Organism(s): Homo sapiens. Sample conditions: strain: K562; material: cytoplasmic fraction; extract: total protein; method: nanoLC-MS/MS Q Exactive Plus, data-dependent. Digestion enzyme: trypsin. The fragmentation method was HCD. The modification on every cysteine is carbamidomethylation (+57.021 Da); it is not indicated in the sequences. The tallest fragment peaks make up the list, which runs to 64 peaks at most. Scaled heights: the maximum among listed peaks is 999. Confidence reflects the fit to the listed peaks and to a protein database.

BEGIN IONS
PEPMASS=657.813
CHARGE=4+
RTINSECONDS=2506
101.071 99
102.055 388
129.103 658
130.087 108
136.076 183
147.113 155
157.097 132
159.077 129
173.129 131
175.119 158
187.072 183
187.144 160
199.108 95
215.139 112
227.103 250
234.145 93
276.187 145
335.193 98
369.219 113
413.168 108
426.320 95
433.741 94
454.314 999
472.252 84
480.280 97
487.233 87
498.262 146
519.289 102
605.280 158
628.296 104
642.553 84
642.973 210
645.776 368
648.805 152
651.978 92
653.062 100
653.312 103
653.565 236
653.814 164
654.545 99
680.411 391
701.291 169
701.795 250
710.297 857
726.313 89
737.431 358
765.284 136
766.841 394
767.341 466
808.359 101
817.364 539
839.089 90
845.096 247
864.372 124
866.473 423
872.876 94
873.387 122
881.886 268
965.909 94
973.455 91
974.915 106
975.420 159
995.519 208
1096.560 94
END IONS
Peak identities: 147.11 = y1, 234.15 = y2, 335.19 = y3, 472.25 = y4, 973.46 = y8, 487.23 = y8^2+, 645.78 = y11^2+, 710.30 = y12^2+, 766.84 = y13^2+, 817.36 = y14^2+, 881.89 = y15^2+, 974.92 = y17^2+, 454.31 = b4, 276.19 = b5^2+, 680.41 = b6, 737.43 = b7, 369.22 = b7^2+, 866.47 = b8, 433.74 = b8^2+, 995.52 = b9, 498.26 = b9^2+, 1096.56 = b10, 129.10 = y1-H2O, 130.09 = y1-NH3, 701.29 = y12-H2O^2+, 808.36 = y14-H2O^2+, 872.88 = y15-H2O^2+, 965.91 = y17-H2O^2+, 426.32 = a4, 653.31 = p-H2O^4+, 159.08 = internal EG-CO, 187.07 = internal EG, 187.14 = internal TL-CO, 199.11 = internal PE-CO, 215.14 = internal TL, 227.10 = internal PE, 413.17 = internal PEGE, 102.06 = immonium E, 653.57 = p-H2O^4+ 13C, 653.81 = p-H2O^4+ 13C2, 701.80 = y12-H2O^2+ 13C, 767.34 = y13^2+ 13C, 975.42 = y17^2+ 13C
Candidates:
* ARLLPEGEETLESDDEKDEHTSK: confident, 99%
Modifications: none | Bond coverage: 14 of 22 | Protein match: UPF0690 protein C1orf52 (C1orf52, Q8N6N3) | Organism: Homo sapiens | Measured neutral mass: 2627.223 Da | Residues the ladder does not order: A1-L4, S13-D15, E16-E19